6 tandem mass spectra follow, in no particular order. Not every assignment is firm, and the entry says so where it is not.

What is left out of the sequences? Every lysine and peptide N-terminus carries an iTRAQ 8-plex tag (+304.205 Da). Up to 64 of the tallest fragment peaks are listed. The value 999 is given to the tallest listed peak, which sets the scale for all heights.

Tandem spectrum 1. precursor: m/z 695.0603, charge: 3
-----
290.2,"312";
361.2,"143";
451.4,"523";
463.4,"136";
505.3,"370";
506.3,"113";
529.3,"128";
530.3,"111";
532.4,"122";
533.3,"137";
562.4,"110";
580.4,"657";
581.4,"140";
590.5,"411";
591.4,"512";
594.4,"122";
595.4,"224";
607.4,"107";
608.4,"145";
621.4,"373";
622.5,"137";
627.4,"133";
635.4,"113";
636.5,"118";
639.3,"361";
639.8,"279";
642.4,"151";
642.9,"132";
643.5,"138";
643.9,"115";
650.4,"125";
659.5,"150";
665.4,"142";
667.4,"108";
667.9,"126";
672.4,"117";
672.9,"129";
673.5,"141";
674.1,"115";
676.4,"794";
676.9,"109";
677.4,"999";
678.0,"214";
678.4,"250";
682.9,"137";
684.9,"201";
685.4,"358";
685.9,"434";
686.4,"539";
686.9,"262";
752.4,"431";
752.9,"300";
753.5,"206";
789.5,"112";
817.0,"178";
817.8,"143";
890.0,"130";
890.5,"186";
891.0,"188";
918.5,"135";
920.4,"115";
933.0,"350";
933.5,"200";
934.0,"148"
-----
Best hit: N(deam)LANTVTEEILEK (65%) / NLAN(deam)TVTEEILEK (30%)
Peak labels, taking the likeliest candidate:
-----
290.2,"312" "none";
361.2,"143" "none";
451.4,"523" "y1";
463.4,"136" "none";
505.3,"370" "a2";
506.3,"113" "none";
529.3,"128" "none";
530.3,"111" "none";
532.4,"122" "none";
533.3,"137" "b2";
562.4,"110" "y2-H2O";
580.4,"657" "y2";
581.4,"140" "y2 M+1";
590.5,"411" "none";
591.4,"512" "none";
594.4,"122" "none";
595.4,"224" "none";
607.4,"107" "none";
608.4,"145" "none";
621.4,"373" "none";
622.5,"137" "none";
627.4,"133" "none";
635.4,"113" "none";
636.5,"118" "none";
639.3,"361" "b9^2+";
639.8,"279" "none";
642.4,"151" "none";
642.9,"132" "none";
643.5,"138" "none";
643.9,"115" "none";
650.4,"125" "none";
659.5,"150" "none";
665.4,"142" "none";
667.4,"108" "none";
667.9,"126" "none";
672.4,"117" "none";
672.9,"129" "none";
673.5,"141" "none";
674.1,"115" "none";
676.4,"794" "none";
676.9,"109" "none";
677.4,"999" "none";
678.0,"214" "none";
678.4,"250" "none";
682.9,"137" "none";
684.9,"201" "none";
685.4,"358" "none";
685.9,"434" "none";
686.4,"539" "none";
686.9,"262" "none";
752.4,"431" "b11^2+";
752.9,"300" "none";
753.5,"206" "none";
789.5,"112" "y4-NH3";
817.0,"178" "b12^2+";
817.8,"143" "none";
890.0,"130" "none";
890.5,"186" "none";
891.0,"188" "none";
918.5,"135" "b6";
920.4,"115" "none";
933.0,"350" "none";
933.5,"200" "none";
934.0,"148" "none"
-----

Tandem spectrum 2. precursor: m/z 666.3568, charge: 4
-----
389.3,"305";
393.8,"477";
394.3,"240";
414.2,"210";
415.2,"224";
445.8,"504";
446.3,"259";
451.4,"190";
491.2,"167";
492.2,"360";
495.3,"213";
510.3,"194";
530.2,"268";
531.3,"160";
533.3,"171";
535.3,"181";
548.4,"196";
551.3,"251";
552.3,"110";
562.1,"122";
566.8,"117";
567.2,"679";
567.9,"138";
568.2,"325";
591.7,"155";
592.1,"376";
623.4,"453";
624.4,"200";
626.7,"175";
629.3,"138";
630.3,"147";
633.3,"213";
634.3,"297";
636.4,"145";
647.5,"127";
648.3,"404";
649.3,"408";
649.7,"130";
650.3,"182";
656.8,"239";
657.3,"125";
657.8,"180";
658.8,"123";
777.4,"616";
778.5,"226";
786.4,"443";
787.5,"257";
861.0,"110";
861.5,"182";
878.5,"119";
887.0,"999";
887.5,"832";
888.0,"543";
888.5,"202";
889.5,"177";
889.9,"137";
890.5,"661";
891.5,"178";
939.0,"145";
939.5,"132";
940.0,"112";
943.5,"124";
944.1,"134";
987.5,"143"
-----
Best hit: DMIILPEMVGSMVGVYN(deam)GK (98%)
Peak labels:
-----
389.3,"305" "none";
393.8,"477" "y4^2+";
394.3,"240" "none";
414.2,"210" "none";
415.2,"224" "none";
445.8,"504" "none";
446.3,"259" "none";
451.4,"190" "y1";
491.2,"167" "none";
492.2,"360" "none";
495.3,"213" "none";
510.3,"194" "none";
530.2,"268" "none";
531.3,"160" "none";
533.3,"171" "b2-H2O";
535.3,"181" "none";
548.4,"196" "none";
551.3,"251" "b2";
552.3,"110" "b2 M+1";
562.1,"122" "none";
566.8,"117" "none";
567.2,"679" "none";
567.9,"138" "none";
568.2,"325" "none";
591.7,"155" "none";
592.1,"376" "none";
623.4,"453" "y3";
624.4,"200" "y3 M+1";
626.7,"175" "none";
629.3,"138" "none";
630.3,"147" "y9^2+";
633.3,"213" "none";
634.3,"297" "none";
636.4,"145" "a3";
647.5,"127" "none";
648.3,"404" "none";
649.3,"408" "none";
649.7,"130" "none";
650.3,"182" "none";
656.8,"239" "none";
657.3,"125" "none";
657.8,"180" "none";
658.8,"123" "none";
777.4,"616" "b4";
778.5,"226" "b4 M+1";
786.4,"443" "y4";
787.5,"257" "y4 M+1";
861.0,"110" "b13^2+";
861.5,"182" "none";
878.5,"119" "none";
887.0,"999" "y14^2+";
887.5,"832" "none";
888.0,"543" "none";
888.5,"202" "none";
889.5,"177" "none";
889.9,"137" "none";
890.5,"661" "b5";
891.5,"178" "b5 M+1";
939.0,"145" "b15^2+";
939.5,"132" "none";
940.0,"112" "none";
943.5,"124" "y15^2+";
944.1,"134" "none";
987.5,"143" "none"
-----

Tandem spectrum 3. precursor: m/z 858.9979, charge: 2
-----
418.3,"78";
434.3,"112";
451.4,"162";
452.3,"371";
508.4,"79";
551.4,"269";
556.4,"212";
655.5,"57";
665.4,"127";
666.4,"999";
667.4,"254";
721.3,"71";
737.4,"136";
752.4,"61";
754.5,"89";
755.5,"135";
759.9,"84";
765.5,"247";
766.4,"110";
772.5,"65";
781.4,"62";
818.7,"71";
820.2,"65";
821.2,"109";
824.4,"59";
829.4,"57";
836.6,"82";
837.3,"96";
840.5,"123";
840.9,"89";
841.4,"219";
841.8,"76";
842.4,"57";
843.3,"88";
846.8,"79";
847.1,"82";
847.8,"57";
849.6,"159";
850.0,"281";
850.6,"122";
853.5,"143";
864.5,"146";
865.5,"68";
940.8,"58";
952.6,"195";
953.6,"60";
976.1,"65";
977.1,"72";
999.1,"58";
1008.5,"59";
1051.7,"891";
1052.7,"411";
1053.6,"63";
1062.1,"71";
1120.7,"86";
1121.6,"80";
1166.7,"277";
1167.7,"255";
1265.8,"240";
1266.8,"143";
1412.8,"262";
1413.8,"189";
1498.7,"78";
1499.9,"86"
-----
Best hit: FVN(deam)VVPTFGK (99%)
Peak labels:
-----
418.3,"78" "y5-H2O^2+";
434.3,"112" "y1-NH3";
451.4,"162" "y1";
452.3,"371" "b1";
508.4,"79" "y2";
551.4,"269" "b2";
556.4,"212" "none";
655.5,"57" "y3";
665.4,"127" "none";
666.4,"999" "b3";
667.4,"254" "b3 M+1";
721.3,"71" "none";
737.4,"136" "a4";
752.4,"61" "none";
754.5,"89" "none";
755.5,"135" "none";
759.9,"84" "none";
765.5,"247" "b4";
766.4,"110" "b4 M+1";
772.5,"65" "none";
781.4,"62" "none";
818.7,"71" "none";
820.2,"65" "none";
821.2,"109" "none";
824.4,"59" "none";
829.4,"57" "none";
836.6,"82" "a5 or y5-NH3";
837.3,"96" "none";
840.5,"123" "none";
840.9,"89" "none";
841.4,"219" "none";
841.8,"76" "none";
842.4,"57" "none";
843.3,"88" "none";
846.8,"79" "none";
847.1,"82" "none";
847.8,"57" "none";
849.6,"159" "none";
850.0,"281" "p-H2O^2+";
850.6,"122" "none";
853.5,"143" "y5";
864.5,"146" "b5";
865.5,"68" "b5 M+1";
940.8,"58" "none";
952.6,"195" "y6";
953.6,"60" "y6 M+1";
976.1,"65" "none";
977.1,"72" "none";
999.1,"58" "none";
1008.5,"59" "none";
1051.7,"891" "y7";
1052.7,"411" "y7 M+1";
1053.6,"63" "none";
1062.1,"71" "none";
1120.7,"86" "none";
1121.6,"80" "none";
1166.7,"277" "y8";
1167.7,"255" "y8 M+1";
1265.8,"240" "y9";
1266.8,"143" "none";
1412.8,"262" "none";
1413.8,"189" "none";
1498.7,"78" "none";
1499.9,"86" "none"
-----

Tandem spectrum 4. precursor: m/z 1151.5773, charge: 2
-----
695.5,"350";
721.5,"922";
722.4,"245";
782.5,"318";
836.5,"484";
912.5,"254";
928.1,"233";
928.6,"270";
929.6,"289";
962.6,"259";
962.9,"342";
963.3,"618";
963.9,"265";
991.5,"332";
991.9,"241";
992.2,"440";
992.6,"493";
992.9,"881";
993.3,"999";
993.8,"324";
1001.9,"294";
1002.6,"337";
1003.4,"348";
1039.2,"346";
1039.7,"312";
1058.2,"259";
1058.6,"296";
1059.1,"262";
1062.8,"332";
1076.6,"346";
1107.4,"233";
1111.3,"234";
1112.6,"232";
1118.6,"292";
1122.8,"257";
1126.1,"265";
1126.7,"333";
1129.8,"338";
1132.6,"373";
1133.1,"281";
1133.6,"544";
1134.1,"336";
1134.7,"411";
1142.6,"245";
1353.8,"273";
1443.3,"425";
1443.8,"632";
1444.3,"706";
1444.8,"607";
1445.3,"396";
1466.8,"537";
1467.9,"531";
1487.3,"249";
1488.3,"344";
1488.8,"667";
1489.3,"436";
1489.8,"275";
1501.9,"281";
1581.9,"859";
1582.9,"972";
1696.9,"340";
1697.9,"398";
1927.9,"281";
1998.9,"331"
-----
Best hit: ATEN(deam)DIYNFFSPLNPVR (99%)
Peak labels:
-----
695.5,"350" "y6";
721.5,"922" "b4";
722.4,"245" "b4 M+1";
782.5,"318" "y7";
836.5,"484" "b5";
912.5,"254" "y8-NH3";
928.1,"233" "none";
928.6,"270" "none";
929.6,"289" "y8";
962.6,"259" "none";
962.9,"342" "none";
963.3,"618" "none";
963.9,"265" "none";
991.5,"332" "none";
991.9,"241" "none";
992.2,"440" "none";
992.6,"493" "none";
992.9,"881" "none";
993.3,"999" "none";
993.8,"324" "none";
1001.9,"294" "none";
1002.6,"337" "none";
1003.4,"348" "none";
1039.2,"346" "none";
1039.7,"312" "none";
1058.2,"259" "none";
1058.6,"296" "none";
1059.1,"262" "none";
1062.8,"332" "none";
1076.6,"346" "y9";
1107.4,"233" "none";
1111.3,"234" "none";
1112.6,"232" "b7";
1118.6,"292" "none";
1122.8,"257" "none";
1126.1,"265" "none";
1126.7,"333" "none";
1129.8,"338" "none";
1132.6,"373" "none";
1133.1,"281" "none";
1133.6,"544" "none";
1134.1,"336" "none";
1134.7,"411" "none";
1142.6,"245" "p-H2O^2+";
1353.8,"273" "y11";
1443.3,"425" "none";
1443.8,"632" "none";
1444.3,"706" "none";
1444.8,"607" "none";
1445.3,"396" "none";
1466.8,"537" "y12";
1467.9,"531" "y12 M+1";
1487.3,"249" "none";
1488.3,"344" "none";
1488.8,"667" "none";
1489.3,"436" "none";
1489.8,"275" "none";
1501.9,"281" "none";
1581.9,"859" "y13";
1582.9,"972" "y13 M+1";
1696.9,"340" "y14";
1697.9,"398" "y14 M+1";
1927.9,"281" "none";
1998.9,"331" "none"
-----

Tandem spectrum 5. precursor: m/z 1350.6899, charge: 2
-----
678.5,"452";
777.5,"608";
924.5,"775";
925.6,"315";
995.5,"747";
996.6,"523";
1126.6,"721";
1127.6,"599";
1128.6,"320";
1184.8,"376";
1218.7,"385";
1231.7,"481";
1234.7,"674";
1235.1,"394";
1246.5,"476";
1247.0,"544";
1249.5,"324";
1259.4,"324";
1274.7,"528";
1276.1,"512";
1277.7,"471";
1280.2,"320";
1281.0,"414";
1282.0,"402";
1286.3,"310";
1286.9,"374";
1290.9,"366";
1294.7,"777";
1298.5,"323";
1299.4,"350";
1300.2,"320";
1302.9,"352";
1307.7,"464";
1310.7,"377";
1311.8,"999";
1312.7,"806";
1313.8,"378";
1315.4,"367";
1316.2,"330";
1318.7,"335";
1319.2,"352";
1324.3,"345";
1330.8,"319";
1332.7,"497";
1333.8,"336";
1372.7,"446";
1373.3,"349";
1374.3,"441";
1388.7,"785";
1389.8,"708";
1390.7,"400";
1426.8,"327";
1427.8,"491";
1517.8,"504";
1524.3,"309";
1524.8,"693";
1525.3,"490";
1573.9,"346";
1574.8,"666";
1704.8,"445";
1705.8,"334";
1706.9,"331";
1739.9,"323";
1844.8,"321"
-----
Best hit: ATSNVFAMFDQSQIQ(deam)EFK (50%) / ATSNVFAMFDQSQIQEFK at M+1 (15%) / another sequence or form (35%)
Peak labels, taking the likeliest candidate:
-----
678.5,"452" "b4";
777.5,"608" "b5";
924.5,"775" "b6";
925.6,"315" "b6 M+1";
995.5,"747" "b7";
996.6,"523" "b7 M+1";
1126.6,"721" "b8";
1127.6,"599" "b8 M+1";
1128.6,"320" "none";
1184.8,"376" "y7";
1218.7,"385" "none";
1231.7,"481" "none";
1234.7,"674" "none";
1235.1,"394" "none";
1246.5,"476" "none";
1247.0,"544" "none";
1249.5,"324" "none";
1259.4,"324" "none";
1274.7,"528" "none";
1276.1,"512" "none";
1277.7,"471" "none";
1280.2,"320" "none";
1281.0,"414" "none";
1282.0,"402" "none";
1286.3,"310" "none";
1286.9,"374" "none";
1290.9,"366" "none";
1294.7,"777" "none";
1298.5,"323" "none";
1299.4,"350" "none";
1300.2,"320" "none";
1302.9,"352" "none";
1307.7,"464" "none";
1310.7,"377" "none";
1311.8,"999" "none";
1312.7,"806" "none";
1313.8,"378" "none";
1315.4,"367" "none";
1316.2,"330" "none";
1318.7,"335" "none";
1319.2,"352" "none";
1324.3,"345" "none";
1330.8,"319" "none";
1332.7,"497" "none";
1333.8,"336" "none";
1372.7,"446" "none";
1373.3,"349" "none";
1374.3,"441" "none";
1388.7,"785" "b10";
1389.8,"708" "b10 M+1";
1390.7,"400" "none";
1426.8,"327" "none";
1427.8,"491" "y9";
1517.8,"504" "none";
1524.3,"309" "none";
1524.8,"693" "none";
1525.3,"490" "none";
1573.9,"346" "none";
1574.8,"666" "y10";
1704.8,"445" "none";
1705.8,"334" "y11";
1706.9,"331" "y11 M+1";
1739.9,"323" "none";
1844.8,"321" "none"
-----

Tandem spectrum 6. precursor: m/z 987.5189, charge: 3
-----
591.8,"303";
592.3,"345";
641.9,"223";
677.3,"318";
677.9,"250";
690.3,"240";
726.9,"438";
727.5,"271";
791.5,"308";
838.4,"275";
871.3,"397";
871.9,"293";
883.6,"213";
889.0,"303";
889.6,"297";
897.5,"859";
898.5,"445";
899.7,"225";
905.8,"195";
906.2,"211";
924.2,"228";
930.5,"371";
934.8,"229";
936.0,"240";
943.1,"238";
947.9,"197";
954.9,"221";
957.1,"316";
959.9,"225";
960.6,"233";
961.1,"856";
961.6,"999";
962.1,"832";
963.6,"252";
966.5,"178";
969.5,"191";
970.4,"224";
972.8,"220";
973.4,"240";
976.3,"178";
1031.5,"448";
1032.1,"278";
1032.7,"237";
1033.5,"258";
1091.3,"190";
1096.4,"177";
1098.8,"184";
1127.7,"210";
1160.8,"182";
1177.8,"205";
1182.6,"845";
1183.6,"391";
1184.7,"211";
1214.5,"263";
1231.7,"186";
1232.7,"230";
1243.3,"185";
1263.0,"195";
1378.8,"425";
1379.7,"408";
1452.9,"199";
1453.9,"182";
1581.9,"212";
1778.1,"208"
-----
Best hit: AVQGGAAAPVVGAVQ(deam)PVPGMPPMTQAPR at M+1 (50%) / AVQGGAAAPVVGAVQ(deam)PVPGMPPMTQ(deam)APR (35%) / another sequence or form (15%)
Peak labels, taking the likeliest candidate:
-----
591.8,"303" "y11^2+";
592.3,"345" "none";
641.9,"223" "none";
677.3,"318" "none";
677.9,"250" "none";
690.3,"240" "none";
726.9,"438" "b14^2+";
727.5,"271" "none";
791.5,"308" "b15^2+";
838.4,"275" "none";
871.3,"397" "none";
871.9,"293" "none";
883.6,"213" "none";
889.0,"303" "none";
889.6,"297" "b17^2+";
897.5,"859" "y8";
898.5,"445" "y8 M+1";
899.7,"225" "none";
905.8,"195" "none";
906.2,"211" "none";
924.2,"228" "none";
930.5,"371" "b8";
934.8,"229" "none";
936.0,"240" "none";
943.1,"238" "none";
947.9,"197" "none";
954.9,"221" "none";
957.1,"316" "none";
959.9,"225" "none";
960.6,"233" "none";
961.1,"856" "none";
961.6,"999" "none";
962.1,"832" "none";
963.6,"252" "none";
966.5,"178" "b19^2+";
969.5,"191" "none";
970.4,"224" "none";
972.8,"220" "none";
973.4,"240" "none";
976.3,"178" "none";
1031.5,"448" "none";
1032.1,"278" "b20^2+";
1032.7,"237" "none";
1033.5,"258" "none";
1091.3,"190" "none";
1096.4,"177" "none";
1098.8,"184" "none";
1127.7,"210" "none";
1160.8,"182" "none";
1177.8,"205" "none";
1182.6,"845" "y11";
1183.6,"391" "y11 M+1";
1184.7,"211" "none";
1214.5,"263" "none";
1231.7,"186" "none";
1232.7,"230" "none";
1243.3,"185" "y26^2+";
1263.0,"195" "none";
1378.8,"425" "y13";
1379.7,"408" "y13 M+1";
1452.9,"199" "b14";
1453.9,"182" "b14 M+1";
1581.9,"212" "b15";
1778.1,"208" "b17"
-----

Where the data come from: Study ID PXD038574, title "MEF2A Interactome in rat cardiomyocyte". Sampled organism(s): Rattus norvegicus. Conditions of this sample: strain: Sprague Dawley; material: primary neonatal cardiomyocytes; treatment: anti-Flag immunoprecipitation; medium: DMEM/F12 with 10% fetal bovine serum; mixed conditions: 3 Flag-MEF2A transfected and 3 non-transfected control IPs. The proteins underwent trypsin digestion. Instrument: Orbitrap Fusion; fragmentation: CID. Fragment tolerance: 0.5 m/z.